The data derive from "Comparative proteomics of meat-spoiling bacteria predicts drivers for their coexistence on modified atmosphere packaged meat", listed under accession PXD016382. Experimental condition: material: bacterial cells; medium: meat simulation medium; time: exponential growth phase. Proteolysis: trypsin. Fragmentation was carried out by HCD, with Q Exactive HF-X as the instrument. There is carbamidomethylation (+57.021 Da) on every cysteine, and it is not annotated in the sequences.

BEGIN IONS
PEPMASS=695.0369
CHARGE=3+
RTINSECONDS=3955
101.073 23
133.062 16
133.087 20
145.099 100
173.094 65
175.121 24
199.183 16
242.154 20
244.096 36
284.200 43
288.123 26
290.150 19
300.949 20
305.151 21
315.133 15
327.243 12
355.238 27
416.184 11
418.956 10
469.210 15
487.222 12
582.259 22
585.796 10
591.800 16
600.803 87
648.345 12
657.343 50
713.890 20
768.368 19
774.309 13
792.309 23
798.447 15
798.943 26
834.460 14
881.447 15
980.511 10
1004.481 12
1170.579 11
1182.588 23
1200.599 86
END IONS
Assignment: unknown